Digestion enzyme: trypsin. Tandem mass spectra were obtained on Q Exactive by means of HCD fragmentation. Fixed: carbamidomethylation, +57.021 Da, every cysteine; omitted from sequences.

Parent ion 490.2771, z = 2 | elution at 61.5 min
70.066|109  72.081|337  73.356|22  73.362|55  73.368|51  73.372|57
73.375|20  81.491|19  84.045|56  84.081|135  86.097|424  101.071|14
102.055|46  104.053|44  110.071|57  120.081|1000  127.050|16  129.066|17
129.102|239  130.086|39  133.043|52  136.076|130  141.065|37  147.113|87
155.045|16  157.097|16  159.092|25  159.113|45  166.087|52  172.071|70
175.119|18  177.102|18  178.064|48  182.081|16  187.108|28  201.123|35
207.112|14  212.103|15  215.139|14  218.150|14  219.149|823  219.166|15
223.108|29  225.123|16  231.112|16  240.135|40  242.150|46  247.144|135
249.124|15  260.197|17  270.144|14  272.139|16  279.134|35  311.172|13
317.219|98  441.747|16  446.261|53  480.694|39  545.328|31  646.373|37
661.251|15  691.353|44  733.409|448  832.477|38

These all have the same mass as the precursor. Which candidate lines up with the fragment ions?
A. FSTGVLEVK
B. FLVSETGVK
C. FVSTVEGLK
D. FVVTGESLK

Which one? C, FVSTVEGLK. Matched b and y fragment ions: 2 for A, 2 for B, 9 for C and 5 for D.

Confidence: near certain, 99%
Explained peaks: 147.113 y1 | 260.197 y2 | 317.219 y3 | 446.261 y4 | 545.328 y5 | 646.373 y6 | 733.409 y7 | 832.477 y8 | 247.144 b2 | 129.102 y1-H2O | 130.086 y1-NH3 | 219.149 a2 | 159.113 int. VS-CO | 187.108 int. VS | 201.123 int. TV | 72.081 V immonium | 84.045 E-H2O immonium | 84.081 K-NH3 immonium | 86.097 L/I immonium | 102.055 E immonium | 120.081 F immonium